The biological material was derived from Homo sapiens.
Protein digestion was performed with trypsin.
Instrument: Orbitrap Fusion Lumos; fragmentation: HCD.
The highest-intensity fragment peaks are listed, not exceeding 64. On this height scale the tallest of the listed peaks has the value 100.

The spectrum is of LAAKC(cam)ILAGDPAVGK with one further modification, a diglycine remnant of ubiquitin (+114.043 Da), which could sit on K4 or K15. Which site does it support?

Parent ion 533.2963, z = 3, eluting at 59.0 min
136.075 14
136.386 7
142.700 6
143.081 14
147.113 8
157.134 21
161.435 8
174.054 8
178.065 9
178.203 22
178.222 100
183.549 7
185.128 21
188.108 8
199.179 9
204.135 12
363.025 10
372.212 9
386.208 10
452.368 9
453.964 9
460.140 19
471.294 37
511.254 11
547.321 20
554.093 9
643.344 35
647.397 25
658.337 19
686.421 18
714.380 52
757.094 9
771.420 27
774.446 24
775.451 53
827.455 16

Compatible with y5 at 471.294, y7 at 643.344 and y8 at 714.380: K4. Not compatible: K15. With the modification at K4, the peptide reads LAAK(gg)C(cam)ILAGDPAVGK.

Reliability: 0.99
Peak assignments:
m/z 147.11: y1 +K
m/z 204.14: y2 +G
m/z 471.29: y5 +PAV
m/z 643.34: y7 +GD
m/z 714.38: y8 +A
m/z 827.46: y9 +L
m/z 185.13: b2 +LA
m/z 658.34: b5 +AK(gg)C(cam)
m/z 771.42: b6 +I
m/z 386.21: b6 2+
m/z 157.13: a2